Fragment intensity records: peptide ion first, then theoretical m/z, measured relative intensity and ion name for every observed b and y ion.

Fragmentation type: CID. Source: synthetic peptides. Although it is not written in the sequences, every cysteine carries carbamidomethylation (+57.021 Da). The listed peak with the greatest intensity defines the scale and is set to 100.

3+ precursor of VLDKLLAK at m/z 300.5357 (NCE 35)
147.113 1 y1
213.160 12 b2
218.150 3 y2
222.663 4 y4++
285.186 1 b5++
286.710 4 y5++
328.187 4 b3
331.234 4 y3
344.224 93 y6++
400.766 100 y7++
444.318 2 y4
456.282 1 b4

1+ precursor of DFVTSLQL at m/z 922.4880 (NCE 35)
362.171 3 b3
373.245 2 y3
460.277 6 y4
463.219 10 b4
550.251 8 b5
561.324 17 y5
660.393 8 y6
663.335 100 b6
791.393 95 b7
807.461 3 y7

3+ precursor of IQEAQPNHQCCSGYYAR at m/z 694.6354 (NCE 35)
242.150 6 b2
371.193 4 b3
409.219 1 y3
442.230 4 b4
570.288 6 b5
572.283 1 y4
603.770 2 b10++
629.304 2 y5
651.261 11 y10++
683.785 3 b11++
716.336 2 y6
756.809 33 y12++
820.838 4 y13++
856.357 26 y14++
876.367 2 y7
920.878 100 y15++
984.907 2 y16++
1036.397 1 y8